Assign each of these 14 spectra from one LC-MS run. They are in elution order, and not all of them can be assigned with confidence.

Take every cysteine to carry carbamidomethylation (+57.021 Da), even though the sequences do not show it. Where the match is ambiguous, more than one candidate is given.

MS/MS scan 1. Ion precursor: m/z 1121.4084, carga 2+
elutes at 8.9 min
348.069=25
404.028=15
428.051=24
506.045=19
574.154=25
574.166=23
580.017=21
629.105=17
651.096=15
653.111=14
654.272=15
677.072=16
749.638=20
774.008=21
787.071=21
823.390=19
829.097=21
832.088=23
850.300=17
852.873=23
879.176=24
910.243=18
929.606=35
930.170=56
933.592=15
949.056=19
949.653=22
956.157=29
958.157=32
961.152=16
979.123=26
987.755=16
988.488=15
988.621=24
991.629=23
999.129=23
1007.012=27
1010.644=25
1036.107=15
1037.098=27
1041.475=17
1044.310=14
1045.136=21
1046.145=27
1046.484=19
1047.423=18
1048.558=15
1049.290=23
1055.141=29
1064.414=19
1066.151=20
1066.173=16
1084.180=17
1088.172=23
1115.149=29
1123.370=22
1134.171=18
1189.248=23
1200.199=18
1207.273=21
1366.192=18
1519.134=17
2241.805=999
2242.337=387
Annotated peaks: none
Sequence: unknown

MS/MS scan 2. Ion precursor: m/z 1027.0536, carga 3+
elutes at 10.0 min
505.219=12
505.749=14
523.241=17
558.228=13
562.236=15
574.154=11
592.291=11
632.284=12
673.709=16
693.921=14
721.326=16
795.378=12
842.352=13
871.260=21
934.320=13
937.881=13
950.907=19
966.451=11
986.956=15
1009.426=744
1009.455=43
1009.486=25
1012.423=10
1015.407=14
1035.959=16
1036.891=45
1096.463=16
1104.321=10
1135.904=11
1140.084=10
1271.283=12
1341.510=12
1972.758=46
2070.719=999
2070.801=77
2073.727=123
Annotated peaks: none
Sequence: unassigned

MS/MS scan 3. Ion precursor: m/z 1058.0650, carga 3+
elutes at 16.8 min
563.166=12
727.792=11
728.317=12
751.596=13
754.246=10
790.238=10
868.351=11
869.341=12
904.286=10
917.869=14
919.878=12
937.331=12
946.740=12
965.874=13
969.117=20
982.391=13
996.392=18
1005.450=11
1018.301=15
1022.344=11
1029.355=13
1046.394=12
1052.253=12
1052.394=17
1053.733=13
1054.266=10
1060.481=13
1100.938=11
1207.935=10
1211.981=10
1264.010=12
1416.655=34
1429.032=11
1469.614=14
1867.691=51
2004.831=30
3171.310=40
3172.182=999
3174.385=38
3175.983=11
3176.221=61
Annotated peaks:
1264.010  y28^2
1429.032  y30^2
790.238  b8
904.286  b10
1046.394  y11-18
965.874  y21-17^2
1052.394  prec-17^3
3172.182  prec
Sequence: SGGNSY[Phospho]GSGGASYNPGSHGGYGGGSGGGSSY[Phospho]QGK (15%); else SGGNSY[Phospho]GSGGASYNPGSHGGYGGGSGGGS[Phospho]SYQGK (5%); else SGGNSY[Phospho]GSGGASYNPGSHGGYGGGSGGGSS[Phospho]YQGK (5%); else SGGNSY[Phospho]GSGGASYNPGSHGGYGGGS[Phospho]GGGSSYQGK (5%)
Localization is not certain.

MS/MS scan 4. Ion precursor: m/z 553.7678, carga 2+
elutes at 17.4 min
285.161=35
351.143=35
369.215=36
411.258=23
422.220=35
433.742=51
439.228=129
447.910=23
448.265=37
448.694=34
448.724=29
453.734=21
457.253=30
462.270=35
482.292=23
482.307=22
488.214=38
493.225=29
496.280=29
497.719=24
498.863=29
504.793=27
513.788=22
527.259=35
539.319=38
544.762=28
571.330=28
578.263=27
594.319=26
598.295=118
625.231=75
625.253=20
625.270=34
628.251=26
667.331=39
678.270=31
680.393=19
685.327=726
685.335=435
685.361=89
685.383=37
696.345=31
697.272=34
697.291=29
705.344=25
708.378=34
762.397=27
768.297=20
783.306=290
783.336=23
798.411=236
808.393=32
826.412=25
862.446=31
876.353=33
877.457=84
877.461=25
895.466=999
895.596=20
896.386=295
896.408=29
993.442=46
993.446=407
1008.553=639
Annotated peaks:
625.231  y5
783.306  y7
896.386  y8
448.694  y8^2
993.442  y9
411.258  b4
482.292  b5
527.259  y5-98
598.295  y6-98
678.270  y6-18
685.327  y7-98
798.411  y8-98
895.466  y9-98
488.214  y9-18^2
862.446  b9-98
544.762  prec-18^2
Sequence: LPISASHS[Phospho]SK (40%); else LPISASHSS[Phospho]K (30%); else LPISAS[Phospho]HSSK (25%)
Localization is not certain.

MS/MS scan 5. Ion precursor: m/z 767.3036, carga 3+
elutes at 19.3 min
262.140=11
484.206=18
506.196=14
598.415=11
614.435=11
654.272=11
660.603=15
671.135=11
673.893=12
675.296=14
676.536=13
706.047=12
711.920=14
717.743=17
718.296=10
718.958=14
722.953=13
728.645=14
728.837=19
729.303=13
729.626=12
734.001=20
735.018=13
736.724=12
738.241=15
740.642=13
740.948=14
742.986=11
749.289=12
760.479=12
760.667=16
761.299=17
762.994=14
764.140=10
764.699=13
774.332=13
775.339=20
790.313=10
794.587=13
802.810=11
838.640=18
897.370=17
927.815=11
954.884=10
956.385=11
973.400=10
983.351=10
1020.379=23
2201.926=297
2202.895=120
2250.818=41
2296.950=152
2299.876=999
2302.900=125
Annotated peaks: none
Sequence: unidentified

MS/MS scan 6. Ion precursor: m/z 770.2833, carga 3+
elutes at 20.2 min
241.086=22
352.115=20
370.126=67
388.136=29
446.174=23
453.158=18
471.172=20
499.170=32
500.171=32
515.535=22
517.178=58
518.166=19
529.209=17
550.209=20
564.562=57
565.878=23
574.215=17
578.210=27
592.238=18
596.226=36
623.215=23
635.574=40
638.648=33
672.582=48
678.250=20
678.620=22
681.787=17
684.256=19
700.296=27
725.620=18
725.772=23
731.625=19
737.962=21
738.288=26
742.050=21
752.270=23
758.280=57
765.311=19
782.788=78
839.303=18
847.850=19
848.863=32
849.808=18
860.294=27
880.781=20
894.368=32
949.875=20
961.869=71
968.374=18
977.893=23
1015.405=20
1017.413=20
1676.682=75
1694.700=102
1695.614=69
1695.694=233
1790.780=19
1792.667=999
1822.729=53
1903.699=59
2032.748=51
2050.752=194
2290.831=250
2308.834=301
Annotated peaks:
782.788  y12^2
1695.614  y13
1792.667  y14
2050.752  y16
684.256  y16^3
388.136  b3
517.178  b4
860.294  b7
839.303  y13-18^2
1694.700  y14-98
847.850  y14-98^2
1903.699  y15-18
2032.748  y16-18
370.126  b3-18
499.170  b4-18
596.226  b5-18
2308.834  prec
Sequence: EEEEPMDTSSVTHT[Phospho]EHY[Phospho]K (15%); else EEEEPMDTSS[Phospho]VTHTEHY[Phospho]K (10%); else EEEEPMDTSSVT[Phospho]HTEHY[Phospho]K (10%); else EEEEPMDTS[Phospho]SVTHTEHY[Phospho]K (10%)
Localization is not certain.

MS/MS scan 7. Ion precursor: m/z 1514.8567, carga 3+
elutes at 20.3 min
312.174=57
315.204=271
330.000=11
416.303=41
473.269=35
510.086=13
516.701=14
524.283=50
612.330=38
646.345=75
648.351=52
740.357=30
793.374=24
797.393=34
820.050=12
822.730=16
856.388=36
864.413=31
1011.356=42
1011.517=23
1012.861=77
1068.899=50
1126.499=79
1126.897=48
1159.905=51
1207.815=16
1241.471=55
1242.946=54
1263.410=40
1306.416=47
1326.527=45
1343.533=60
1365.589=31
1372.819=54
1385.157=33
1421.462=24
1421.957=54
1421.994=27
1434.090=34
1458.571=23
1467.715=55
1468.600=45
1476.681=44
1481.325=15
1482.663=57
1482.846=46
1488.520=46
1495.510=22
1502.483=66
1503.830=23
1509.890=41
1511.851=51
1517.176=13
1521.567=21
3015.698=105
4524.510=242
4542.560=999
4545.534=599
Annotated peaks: none
Sequence: not identified

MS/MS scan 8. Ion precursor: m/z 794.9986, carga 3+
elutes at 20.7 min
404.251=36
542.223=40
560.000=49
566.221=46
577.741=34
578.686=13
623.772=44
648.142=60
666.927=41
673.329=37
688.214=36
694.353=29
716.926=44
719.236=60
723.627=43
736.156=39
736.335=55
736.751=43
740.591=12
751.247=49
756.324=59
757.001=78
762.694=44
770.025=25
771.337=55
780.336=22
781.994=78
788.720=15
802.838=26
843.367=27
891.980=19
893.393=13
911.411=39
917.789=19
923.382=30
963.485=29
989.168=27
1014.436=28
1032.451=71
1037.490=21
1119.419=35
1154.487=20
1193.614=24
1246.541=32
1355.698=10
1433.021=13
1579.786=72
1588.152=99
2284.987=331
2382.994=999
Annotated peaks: none
Sequence: unidentified

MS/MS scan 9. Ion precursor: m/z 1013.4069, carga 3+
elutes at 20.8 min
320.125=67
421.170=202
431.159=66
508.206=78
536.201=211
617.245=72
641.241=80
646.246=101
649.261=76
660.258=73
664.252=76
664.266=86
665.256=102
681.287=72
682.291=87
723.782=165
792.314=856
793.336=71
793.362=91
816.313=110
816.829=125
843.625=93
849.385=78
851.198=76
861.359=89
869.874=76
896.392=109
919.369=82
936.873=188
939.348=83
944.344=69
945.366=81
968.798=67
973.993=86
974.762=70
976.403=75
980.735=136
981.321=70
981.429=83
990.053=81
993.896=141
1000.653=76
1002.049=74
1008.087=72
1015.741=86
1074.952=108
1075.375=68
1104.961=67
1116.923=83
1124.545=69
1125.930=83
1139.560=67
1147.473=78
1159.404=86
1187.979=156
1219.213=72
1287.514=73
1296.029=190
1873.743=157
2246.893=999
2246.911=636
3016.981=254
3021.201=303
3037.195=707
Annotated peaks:
641.241  y6
944.344  y9
1075.375  y10
936.873  y17^2
993.896  y18^2
2246.893  y20
1187.979  y21^2
536.201  b5
664.252  b6
792.314  b7
1074.952  y20-98^2
431.159  b4-18
646.246  b6-18
508.206  a5
980.735  prec-98^3
Sequence: [Gln->pyro-Glu]-QSSYSQQPYNNQGQQQNMESSGS[Phospho]QGGR (75%); else [Gln->pyro-Glu]-QSSYSQQPYNNQGQQQNMESS[Phospho]GSQGGR (5%); else [Gln->pyro-Glu]-QSSYSQQPYNNQGQQQNMES[Phospho]SGSQGGR (5%)
Localization is not certain.

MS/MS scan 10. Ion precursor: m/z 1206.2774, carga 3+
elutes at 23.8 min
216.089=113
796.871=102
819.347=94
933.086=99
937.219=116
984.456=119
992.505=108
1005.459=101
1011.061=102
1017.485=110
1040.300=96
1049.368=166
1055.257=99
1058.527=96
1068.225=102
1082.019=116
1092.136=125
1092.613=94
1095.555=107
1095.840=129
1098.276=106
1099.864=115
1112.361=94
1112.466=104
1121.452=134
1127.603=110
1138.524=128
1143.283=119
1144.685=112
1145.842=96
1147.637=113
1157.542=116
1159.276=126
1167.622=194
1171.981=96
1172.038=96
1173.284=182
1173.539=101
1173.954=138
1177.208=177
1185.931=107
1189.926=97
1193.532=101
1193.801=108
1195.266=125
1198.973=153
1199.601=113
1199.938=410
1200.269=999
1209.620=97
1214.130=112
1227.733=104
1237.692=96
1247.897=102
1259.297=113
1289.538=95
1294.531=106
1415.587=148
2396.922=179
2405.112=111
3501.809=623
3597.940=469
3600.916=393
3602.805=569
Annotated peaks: none
Sequence: not identified

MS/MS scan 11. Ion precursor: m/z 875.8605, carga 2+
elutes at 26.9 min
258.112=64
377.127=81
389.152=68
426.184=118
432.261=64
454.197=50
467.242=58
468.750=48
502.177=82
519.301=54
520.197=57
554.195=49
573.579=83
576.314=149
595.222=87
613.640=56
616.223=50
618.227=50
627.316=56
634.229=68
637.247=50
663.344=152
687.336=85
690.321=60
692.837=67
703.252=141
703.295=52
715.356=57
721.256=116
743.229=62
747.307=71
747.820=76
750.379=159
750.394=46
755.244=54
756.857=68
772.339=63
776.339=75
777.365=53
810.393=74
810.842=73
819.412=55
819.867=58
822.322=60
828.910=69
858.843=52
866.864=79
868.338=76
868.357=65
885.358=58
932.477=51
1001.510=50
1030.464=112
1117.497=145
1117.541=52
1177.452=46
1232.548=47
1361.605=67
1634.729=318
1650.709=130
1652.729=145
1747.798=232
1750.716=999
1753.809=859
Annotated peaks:
432.261  y4
519.301  y5
576.314  y6
663.344  y7
750.379  y8
1030.464  y10
1117.497  y11
747.307  y14^2
258.112  b2
389.152  b3
520.197  b4
634.229  b5
721.256  b6
932.477  y10-98
502.177  b4-18
616.223  b5-18
703.252  b6-18
866.864  prec-18^2
1750.716  prec
Sequence: EQMMNSS[Phospho]ISSGSGSLR (98%)
PTMs: phosphorylation on S7; Chemical formula: C64H112N21O30PS2; Matched intensity: 39%; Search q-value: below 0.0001

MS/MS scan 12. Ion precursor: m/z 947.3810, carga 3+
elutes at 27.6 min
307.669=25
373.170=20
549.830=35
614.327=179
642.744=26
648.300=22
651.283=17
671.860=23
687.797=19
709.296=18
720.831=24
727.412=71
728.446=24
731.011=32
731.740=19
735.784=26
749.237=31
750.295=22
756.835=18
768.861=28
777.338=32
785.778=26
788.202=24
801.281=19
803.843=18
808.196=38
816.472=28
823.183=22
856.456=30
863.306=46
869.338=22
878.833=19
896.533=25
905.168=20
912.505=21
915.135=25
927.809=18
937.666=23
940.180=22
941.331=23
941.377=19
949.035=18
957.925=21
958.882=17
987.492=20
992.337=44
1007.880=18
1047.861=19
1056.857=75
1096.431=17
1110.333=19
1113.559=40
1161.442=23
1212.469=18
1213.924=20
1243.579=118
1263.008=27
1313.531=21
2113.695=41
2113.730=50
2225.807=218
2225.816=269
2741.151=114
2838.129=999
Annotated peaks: none
Sequence: no reliable match

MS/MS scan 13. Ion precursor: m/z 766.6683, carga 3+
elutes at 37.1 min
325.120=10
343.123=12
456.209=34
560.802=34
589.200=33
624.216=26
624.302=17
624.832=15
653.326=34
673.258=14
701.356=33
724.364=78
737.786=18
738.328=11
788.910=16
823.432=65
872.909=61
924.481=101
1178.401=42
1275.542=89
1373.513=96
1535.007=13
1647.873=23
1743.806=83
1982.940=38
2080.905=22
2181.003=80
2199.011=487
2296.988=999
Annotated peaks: none
Sequence: no confident match

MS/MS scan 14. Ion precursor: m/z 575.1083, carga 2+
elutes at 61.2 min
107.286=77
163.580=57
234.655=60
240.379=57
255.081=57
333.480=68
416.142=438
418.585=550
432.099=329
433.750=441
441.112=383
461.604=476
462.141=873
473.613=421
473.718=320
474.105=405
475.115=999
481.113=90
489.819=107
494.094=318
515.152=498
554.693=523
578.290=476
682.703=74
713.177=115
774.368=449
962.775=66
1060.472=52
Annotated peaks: none
Sequence: unknown

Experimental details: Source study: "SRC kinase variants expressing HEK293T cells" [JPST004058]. The sample material stems from Homo sapiens. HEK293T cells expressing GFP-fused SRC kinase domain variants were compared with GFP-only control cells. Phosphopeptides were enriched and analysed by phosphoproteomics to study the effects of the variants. Experimental condition: strain: HEK293T; material: cell lysate; extract: TiO2 phosphopeptide enrichment. Protein cleavage by trypsin.